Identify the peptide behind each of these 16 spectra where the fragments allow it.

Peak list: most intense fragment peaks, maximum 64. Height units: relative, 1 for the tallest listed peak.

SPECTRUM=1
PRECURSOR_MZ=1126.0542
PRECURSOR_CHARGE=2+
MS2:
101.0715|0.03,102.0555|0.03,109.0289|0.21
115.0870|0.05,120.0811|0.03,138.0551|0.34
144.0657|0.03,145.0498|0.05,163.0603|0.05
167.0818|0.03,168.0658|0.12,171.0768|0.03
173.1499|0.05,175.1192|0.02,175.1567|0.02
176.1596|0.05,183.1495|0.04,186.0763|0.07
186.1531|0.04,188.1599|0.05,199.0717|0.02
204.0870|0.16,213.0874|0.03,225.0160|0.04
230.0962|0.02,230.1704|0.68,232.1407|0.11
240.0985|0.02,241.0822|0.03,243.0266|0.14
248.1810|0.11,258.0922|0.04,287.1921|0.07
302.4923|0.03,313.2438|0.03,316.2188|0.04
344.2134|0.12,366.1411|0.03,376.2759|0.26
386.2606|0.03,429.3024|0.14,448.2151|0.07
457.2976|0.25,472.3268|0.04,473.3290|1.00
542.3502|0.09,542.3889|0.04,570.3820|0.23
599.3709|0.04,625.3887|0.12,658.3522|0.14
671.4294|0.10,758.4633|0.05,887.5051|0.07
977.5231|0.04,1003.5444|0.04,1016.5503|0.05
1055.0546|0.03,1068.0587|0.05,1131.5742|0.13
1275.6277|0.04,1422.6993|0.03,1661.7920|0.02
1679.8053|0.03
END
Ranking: unidentified

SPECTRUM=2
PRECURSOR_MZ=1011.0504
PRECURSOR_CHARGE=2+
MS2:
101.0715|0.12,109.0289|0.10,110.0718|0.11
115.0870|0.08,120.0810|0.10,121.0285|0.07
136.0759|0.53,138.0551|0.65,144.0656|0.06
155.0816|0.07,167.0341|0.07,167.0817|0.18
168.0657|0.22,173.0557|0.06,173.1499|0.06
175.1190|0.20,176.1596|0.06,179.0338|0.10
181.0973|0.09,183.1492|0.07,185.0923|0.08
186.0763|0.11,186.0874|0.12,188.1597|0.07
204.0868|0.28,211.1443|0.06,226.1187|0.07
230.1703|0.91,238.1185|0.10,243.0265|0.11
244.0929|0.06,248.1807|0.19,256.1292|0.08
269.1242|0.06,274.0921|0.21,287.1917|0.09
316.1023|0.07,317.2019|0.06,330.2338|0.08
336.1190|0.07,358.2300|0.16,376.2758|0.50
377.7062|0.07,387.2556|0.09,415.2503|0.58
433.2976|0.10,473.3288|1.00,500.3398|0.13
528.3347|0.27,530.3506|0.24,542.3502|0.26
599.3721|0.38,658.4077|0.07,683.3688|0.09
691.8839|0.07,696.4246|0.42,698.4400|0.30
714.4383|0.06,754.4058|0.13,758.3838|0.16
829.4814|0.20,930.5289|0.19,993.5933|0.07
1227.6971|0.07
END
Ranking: {"[TMT6plex]-QGIAVMTPTVPGS[Phospho]PK[TMT6plex]": "very high, 99%"}
Peak identities: 101.0715: Imm-Q; 155.0816: PG internal; 230.1703: cleaved tag; 330.2338: a1; 358.2300: b1; 376.2758: y1; 387.2556: a2; 415.2503: b2; 473.3288: y2; 500.3398: a3; 528.3347: b3; 542.3502: y3-H3PO4; 599.3721: b4; 696.4246: y5-H3PO4; 698.4400: b5; 829.4814: b6; 930.5289: b7; 993.5933: y8-H3PO4; 1227.6971: b10

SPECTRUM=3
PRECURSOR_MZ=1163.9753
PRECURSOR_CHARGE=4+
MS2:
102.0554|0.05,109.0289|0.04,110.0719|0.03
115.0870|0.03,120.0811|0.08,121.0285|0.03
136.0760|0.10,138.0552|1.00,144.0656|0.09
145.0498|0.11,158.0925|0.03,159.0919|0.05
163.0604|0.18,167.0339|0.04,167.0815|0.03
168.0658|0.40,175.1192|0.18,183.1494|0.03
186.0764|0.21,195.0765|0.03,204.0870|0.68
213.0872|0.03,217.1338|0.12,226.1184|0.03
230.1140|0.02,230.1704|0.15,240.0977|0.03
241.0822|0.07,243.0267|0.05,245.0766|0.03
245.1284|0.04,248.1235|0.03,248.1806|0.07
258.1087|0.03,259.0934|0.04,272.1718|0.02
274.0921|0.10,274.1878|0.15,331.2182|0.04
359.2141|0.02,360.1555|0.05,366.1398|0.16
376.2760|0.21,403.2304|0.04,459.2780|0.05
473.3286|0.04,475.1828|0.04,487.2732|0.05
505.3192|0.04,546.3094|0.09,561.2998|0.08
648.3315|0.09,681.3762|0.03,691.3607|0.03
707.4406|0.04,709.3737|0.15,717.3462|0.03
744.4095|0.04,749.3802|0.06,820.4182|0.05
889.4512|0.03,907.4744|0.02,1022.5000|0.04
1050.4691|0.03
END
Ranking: unidentified

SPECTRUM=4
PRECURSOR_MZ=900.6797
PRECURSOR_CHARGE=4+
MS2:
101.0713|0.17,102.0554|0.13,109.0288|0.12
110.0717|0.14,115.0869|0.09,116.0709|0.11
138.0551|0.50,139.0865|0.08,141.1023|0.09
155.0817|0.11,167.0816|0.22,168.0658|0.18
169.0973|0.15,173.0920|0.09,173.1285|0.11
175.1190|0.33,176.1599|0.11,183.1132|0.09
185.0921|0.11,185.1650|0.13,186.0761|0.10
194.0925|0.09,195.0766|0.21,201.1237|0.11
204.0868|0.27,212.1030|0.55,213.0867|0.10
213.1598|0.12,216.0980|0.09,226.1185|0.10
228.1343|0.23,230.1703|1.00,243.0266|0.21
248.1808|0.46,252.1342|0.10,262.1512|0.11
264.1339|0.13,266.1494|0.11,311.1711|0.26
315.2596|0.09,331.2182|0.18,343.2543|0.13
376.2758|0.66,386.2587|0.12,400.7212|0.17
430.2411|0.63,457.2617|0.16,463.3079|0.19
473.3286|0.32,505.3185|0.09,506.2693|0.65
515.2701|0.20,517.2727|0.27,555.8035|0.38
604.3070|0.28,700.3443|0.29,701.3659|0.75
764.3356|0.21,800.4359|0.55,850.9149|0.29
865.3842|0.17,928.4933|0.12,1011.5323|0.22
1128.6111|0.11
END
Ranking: unknown

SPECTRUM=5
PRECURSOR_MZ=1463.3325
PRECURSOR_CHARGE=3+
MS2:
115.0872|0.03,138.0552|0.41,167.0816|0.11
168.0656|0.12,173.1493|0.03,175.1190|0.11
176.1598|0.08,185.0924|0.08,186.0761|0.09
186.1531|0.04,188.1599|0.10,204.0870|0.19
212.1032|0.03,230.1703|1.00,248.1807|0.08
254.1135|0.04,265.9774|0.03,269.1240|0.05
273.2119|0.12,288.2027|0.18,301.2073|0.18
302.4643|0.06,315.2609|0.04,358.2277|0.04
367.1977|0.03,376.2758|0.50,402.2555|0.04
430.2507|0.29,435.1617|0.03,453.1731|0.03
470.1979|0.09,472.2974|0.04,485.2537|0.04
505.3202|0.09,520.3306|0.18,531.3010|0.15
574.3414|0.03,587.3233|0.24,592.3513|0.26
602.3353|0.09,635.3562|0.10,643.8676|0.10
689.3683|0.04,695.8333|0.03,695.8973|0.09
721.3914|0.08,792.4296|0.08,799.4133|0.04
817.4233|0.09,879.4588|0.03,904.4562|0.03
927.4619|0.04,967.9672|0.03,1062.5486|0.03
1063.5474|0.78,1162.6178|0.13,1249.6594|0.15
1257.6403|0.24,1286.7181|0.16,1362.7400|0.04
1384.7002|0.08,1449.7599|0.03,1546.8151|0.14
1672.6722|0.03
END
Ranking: no confident match

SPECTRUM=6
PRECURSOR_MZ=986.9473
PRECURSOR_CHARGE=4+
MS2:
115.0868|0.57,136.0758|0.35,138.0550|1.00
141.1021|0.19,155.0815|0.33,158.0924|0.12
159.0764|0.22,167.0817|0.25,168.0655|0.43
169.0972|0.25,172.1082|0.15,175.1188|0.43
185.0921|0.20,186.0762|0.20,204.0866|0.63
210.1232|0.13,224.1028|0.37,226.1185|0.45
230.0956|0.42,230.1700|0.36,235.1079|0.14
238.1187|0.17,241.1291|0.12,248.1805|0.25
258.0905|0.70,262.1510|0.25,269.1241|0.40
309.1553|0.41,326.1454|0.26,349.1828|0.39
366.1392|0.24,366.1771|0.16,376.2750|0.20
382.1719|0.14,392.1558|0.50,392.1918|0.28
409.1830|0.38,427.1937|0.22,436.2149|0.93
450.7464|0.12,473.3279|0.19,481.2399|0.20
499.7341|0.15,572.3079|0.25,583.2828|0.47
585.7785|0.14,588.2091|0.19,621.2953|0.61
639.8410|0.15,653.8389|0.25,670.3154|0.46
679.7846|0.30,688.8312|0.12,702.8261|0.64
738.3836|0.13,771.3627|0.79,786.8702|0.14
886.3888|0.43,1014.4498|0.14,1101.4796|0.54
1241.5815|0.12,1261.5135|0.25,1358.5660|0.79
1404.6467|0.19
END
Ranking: unassigned

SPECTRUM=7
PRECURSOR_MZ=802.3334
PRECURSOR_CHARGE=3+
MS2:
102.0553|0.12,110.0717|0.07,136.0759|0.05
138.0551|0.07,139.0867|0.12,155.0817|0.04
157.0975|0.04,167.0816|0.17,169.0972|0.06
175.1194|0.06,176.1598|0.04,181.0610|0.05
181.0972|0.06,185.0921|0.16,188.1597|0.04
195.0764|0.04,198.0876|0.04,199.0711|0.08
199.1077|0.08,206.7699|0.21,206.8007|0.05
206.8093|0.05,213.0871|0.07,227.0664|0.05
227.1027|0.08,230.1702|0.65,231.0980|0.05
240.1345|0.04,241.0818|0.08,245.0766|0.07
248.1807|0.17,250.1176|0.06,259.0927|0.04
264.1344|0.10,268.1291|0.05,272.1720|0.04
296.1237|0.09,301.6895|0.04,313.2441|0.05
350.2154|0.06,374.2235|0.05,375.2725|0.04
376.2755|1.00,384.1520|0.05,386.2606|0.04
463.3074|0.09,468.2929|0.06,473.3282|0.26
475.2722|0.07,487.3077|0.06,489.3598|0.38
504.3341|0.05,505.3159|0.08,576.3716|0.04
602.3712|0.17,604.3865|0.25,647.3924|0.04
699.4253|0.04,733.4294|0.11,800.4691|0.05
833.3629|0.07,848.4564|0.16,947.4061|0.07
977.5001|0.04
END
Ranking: {"[TMT6plex]-GSTES[Phospho]C[Carbamidomethyl]NT[Phospho]TTEDEDLK[TMT6plex]": "low, 40%", "[TMT6plex]-GSTES[Phospho]C[Carbamidomethyl]NTT[Phospho]TEDEDLK[TMT6plex]": "very low, 30%", "[TMT6plex]-GSTES[Phospho]C[Carbamidomethyl]NTTT[Phospho]EDEDLK[TMT6plex]": "very low, 15%"}
Peak identities, taking the likeliest candidate: 102.0553: Imm-E; 230.1702: cleaved tag; 374.2235: b2; 376.2755: y1; 475.2722: b3; 489.3598: y2; 604.3865: y3; 733.4294: y4; 833.3629: b6-H3PO4; 848.4564: y5; 947.4061: b7-H3PO4; 977.5001: y6

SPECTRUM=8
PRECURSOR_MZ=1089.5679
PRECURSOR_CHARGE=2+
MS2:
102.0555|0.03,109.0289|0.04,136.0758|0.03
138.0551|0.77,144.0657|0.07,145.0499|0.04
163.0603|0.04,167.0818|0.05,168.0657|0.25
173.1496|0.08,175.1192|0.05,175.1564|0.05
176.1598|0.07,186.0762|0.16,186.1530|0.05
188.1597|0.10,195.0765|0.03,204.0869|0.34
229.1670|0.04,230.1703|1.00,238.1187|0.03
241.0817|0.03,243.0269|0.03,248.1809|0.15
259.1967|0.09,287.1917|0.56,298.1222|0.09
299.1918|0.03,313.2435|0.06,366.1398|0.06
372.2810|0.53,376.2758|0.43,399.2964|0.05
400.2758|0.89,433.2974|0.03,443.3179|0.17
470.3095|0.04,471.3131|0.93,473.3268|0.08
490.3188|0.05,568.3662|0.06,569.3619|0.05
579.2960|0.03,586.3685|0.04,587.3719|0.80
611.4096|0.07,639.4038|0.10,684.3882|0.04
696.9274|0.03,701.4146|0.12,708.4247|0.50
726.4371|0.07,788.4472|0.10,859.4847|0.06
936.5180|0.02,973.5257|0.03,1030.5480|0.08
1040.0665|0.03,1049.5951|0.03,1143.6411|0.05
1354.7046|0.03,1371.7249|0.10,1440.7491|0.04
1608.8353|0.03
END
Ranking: {"[TMT6plex]-GIAPAS[Phospho]PMLGNASNPNK[TMT6plex] at M+1": "very high, 99%"}
Peak identities: 230.1703: cleaved tag; 259.1967: a1; 287.1917: b1; 372.2810: a2; 376.2758: y1; 400.2758: b2; 443.3179: a3; 471.3131: b3; 490.3188: y2; 568.3662: b4; 569.3619: y3-H2O; 587.3719: y3; 611.4096: a5; 639.4038: b5; 684.3882: y4-NH3; 701.4146: y4; 708.4247: b6-H3PO4; 788.4472: y5; 859.4847: y6; 936.5180: b8-H3PO4; 973.5257: y7; 1030.5480: y8; 1040.0665: p-H3PO4++; 1049.5951: b9-H3PO4; 1143.6411: y9; 1354.7046: y11-NH3; 1371.7249: y11; 1440.7491: y12-H3PO4; 1608.8353: y14-H3PO4

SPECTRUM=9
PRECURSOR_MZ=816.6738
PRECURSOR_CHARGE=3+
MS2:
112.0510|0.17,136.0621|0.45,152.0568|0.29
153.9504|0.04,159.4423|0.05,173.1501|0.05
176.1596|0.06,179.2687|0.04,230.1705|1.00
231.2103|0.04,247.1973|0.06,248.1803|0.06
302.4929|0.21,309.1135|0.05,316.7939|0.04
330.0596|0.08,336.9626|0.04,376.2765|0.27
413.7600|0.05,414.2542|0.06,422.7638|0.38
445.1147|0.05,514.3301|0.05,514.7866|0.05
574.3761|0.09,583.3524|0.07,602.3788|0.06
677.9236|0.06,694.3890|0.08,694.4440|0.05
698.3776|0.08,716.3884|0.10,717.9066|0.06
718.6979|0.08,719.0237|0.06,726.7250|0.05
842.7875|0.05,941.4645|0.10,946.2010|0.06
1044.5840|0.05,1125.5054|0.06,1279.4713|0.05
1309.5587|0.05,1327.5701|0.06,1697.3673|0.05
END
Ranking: not identified

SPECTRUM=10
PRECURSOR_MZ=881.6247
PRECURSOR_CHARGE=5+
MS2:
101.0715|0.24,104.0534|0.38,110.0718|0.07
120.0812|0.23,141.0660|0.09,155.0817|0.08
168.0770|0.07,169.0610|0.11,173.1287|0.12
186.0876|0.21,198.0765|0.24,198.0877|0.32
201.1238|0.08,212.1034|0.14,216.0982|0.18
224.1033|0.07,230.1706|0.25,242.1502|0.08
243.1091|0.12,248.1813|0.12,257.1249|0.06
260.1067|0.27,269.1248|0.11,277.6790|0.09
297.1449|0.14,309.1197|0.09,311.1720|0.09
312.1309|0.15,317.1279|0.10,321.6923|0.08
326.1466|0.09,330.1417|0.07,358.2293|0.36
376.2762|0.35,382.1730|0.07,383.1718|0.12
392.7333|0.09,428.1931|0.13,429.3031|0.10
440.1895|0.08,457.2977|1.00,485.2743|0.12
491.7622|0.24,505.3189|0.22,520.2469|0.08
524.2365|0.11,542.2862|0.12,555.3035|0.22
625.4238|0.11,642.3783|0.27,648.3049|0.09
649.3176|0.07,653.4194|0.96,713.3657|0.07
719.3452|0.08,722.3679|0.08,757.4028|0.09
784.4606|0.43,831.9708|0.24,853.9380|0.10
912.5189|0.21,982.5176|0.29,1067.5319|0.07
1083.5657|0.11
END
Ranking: unassigned

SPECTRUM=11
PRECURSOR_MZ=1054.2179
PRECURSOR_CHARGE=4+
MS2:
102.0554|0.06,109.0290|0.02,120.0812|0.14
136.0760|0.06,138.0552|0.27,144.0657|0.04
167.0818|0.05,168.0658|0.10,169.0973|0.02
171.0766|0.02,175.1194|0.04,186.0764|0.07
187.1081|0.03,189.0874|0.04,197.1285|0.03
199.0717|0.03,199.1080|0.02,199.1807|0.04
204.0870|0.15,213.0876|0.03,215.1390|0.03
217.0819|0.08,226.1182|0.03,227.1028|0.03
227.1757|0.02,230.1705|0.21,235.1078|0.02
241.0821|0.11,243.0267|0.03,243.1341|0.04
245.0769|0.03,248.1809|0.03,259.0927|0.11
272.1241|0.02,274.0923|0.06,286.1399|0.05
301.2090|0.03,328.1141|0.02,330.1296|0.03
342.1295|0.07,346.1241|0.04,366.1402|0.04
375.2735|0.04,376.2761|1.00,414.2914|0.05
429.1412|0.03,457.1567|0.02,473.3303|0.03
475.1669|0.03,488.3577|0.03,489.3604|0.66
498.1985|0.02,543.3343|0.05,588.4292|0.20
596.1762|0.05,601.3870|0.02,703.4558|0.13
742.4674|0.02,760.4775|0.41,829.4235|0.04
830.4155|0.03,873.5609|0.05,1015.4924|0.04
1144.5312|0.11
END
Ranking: unknown

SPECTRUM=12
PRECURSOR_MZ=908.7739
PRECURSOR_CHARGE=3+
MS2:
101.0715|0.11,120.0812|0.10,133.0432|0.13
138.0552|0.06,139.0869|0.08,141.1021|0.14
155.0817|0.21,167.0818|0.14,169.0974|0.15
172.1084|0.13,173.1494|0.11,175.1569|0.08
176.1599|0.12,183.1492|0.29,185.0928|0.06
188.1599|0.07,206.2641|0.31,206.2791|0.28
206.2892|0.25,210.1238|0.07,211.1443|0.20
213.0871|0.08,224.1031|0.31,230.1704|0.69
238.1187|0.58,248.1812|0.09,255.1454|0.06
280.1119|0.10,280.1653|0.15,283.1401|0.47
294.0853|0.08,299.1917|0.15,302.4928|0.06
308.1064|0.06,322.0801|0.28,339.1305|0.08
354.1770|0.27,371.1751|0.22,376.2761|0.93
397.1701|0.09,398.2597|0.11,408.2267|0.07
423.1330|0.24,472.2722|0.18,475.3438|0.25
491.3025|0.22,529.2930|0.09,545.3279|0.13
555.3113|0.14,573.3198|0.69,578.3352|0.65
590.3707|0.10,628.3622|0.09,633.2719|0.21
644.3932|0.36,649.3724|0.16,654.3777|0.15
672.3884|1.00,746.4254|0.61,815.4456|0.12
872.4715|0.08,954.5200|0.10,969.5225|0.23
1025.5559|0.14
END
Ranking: {"[TMT6plex]-GGQTVPGQAPLC[Carbamidomethyl]FDPGS[Phospho]PASDK[TMT6plex]": "very high, 99%"}
Peak identities: 101.0715: Imm-Q; 120.0812: Imm-F; 133.0432: Imm-C(cam); 230.1704: cleaved tag; 283.1401: PGQ internal; 322.0801: PGS[Phospho] internal; 354.1770: PGQA internal; 371.1751: PLC[Carbamidomethyl] internal; 376.2761: y1; 408.2267: y6-H3PO4++; 423.1330: C[Carbamidomethyl]FD internal; 472.2722: b3; 491.3025: y2; 545.3279: a4; 555.3113: b4-H2O; 573.3198: b4; 578.3352: y3; 633.2719: PLC[Carbamidomethyl]FD internal; 644.3932: a5; 649.3724: y4; 654.3777: b5-H2O; 672.3884: b5; 746.4254: y5; 815.4456: y6-H3PO4; 872.4715: y7-H3PO4; 954.5200: b8; 969.5225: y8-H3PO4; 1025.5559: b9

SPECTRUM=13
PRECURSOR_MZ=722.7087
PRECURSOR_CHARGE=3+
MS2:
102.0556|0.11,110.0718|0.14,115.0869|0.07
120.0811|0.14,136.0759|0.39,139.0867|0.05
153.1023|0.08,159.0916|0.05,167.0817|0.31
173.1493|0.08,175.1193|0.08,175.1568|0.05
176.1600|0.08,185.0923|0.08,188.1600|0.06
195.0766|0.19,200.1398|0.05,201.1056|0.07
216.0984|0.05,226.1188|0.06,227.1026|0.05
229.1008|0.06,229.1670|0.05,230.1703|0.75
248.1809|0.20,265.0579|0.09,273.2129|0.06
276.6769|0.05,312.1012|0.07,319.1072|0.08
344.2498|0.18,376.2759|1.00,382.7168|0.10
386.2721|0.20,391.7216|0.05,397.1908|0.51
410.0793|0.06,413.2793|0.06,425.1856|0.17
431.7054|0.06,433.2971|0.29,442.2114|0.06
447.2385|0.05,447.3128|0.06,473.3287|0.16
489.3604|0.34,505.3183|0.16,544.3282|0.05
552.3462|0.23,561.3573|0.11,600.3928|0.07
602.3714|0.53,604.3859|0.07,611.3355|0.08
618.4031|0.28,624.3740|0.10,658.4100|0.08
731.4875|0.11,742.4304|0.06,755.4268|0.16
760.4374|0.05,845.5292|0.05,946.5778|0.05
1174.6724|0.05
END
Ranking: {"[TMT6plex]-RPS[Phospho]PDEPMTNLELK[TMT6plex] at M+1": "very high, 99%"}
Peak identities: 102.0556: Imm-E; 230.1703: cleaved tag; 276.6769: b3-H3PO4++; 376.2759: y1; 382.7168: b5-H3PO4++; 386.2721: b1; 431.7054: b5++; 447.2385: b6-H3PO4++; 489.3604: y2; 552.3462: b3-H3PO4; 600.3928: y3-H2O; 618.4031: y3; 731.4875: y4; 845.5292: y5; 946.5778: y6; 1174.6724: y8

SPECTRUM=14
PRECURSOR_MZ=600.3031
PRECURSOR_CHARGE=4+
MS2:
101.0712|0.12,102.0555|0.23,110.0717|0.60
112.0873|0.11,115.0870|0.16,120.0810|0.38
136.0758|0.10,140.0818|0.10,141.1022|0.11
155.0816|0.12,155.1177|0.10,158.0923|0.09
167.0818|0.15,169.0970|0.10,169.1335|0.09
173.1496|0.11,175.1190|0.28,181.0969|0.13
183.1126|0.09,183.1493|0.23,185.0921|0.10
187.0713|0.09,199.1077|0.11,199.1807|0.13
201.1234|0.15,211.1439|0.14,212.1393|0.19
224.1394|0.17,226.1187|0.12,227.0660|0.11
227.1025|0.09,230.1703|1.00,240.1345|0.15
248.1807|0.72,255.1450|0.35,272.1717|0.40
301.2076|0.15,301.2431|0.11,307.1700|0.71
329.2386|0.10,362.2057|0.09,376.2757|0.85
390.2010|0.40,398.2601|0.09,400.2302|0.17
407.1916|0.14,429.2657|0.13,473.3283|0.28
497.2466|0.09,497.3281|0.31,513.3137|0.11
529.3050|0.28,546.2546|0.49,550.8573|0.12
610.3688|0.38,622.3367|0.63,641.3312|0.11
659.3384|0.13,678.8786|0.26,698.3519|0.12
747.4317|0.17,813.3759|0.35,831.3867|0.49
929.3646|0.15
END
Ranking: {"[TMT6plex]-C[Carbamidomethyl]SS[Phospho]LGDLLGEGPRHPLQPR": "low, 55%", "[TMT6plex]-C[Carbamidomethyl]S[Phospho]SLGDLLGEGPRHPLQPR": "low, 40%"}
Peak identities, taking the likeliest candidate: 101.0712: Imm-Q; 102.0555: Imm-E; 110.0717: Imm-H; 112.0873: Imm-R-NH3; 158.0923: y1-NH3; 175.1190: y1; 230.1703: cleaved tag; 255.1450: y2-NH3; 272.1717: y2; 362.2057: a1; 390.2010: b1; 400.2302: y3; 513.3137: y4; 529.3050: y9++; 546.2546: b3-H3PO4; 610.3688: y5; 622.3367: y11++; 641.3312: y17+++; 659.3384: b4-H3PO4; 678.8786: y12++; 747.4317: y6; 831.3867: b6-H3PO4; 929.3646: b6

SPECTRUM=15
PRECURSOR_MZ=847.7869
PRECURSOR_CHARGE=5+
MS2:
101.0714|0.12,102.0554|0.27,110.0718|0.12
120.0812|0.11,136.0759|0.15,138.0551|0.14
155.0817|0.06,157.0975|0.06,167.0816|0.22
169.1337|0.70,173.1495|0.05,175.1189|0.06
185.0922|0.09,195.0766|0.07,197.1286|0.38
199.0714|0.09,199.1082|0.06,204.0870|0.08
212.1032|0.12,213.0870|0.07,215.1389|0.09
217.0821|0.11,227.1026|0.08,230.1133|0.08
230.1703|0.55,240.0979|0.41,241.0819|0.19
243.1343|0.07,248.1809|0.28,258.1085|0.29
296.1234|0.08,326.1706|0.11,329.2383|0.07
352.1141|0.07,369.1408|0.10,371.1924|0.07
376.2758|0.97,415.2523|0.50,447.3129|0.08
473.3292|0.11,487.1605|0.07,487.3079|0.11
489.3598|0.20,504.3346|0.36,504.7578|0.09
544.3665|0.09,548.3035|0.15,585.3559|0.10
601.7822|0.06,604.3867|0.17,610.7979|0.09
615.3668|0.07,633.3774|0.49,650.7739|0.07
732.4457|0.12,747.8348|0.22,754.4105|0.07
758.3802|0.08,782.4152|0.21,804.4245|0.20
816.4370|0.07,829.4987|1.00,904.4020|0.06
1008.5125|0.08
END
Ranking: no reliable match

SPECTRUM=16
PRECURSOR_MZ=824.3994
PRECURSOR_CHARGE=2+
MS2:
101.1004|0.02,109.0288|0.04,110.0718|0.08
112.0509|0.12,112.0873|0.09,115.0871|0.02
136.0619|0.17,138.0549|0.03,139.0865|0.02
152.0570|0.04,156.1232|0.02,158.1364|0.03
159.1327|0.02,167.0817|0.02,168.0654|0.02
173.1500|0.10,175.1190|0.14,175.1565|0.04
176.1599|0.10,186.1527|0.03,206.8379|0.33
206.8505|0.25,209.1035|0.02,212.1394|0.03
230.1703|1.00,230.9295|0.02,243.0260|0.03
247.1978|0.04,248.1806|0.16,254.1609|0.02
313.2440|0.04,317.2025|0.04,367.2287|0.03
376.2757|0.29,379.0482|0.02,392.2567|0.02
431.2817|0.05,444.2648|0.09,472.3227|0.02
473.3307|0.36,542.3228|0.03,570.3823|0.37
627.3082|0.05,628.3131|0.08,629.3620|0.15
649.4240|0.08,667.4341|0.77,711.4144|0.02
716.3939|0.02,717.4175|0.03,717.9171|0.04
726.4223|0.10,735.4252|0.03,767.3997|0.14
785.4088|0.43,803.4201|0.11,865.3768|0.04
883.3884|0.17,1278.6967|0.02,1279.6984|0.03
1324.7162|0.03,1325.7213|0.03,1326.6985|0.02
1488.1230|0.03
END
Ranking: {"[TMT6plex]-SRS[Phospho]SSS[Phospho]PPPK[TMT6plex]": "very low, 35%", "[TMT6plex]-SRSS[Phospho]SS[Phospho]PPPK[TMT6plex]": "very low, 35%", "[TMT6plex]-SRSSS[Phospho]S[Phospho]PPPK[TMT6plex]": "very low, 25%"}
Peak identities, taking the likeliest candidate: 112.0873: Imm-R-NH3; 230.1703: cleaved tag; 317.2025: b1; 376.2757: y1; 473.3307: y2; 542.3228: b3-H3PO4; 570.3823: y3; 629.3620: b4-H3PO4; 649.4240: y4-H2O; 667.4341: y4; 716.3939: b5-H3PO4; 883.3884: b6-H3PO4

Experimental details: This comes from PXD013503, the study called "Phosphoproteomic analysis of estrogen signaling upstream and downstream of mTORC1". Sample organism: Homo sapiens. The study examines how estrogen signaling in breast cancer cells acts upstream and downstream of mTORC1 by comparing phosphoproteomes of cells treated with estrogen alone or with estrogen plus the mTOR inhibitor rapamycin. The samples were TMT-labelled and pooled, and each run holds all conditions mixed. Data acquired on Q Exactive.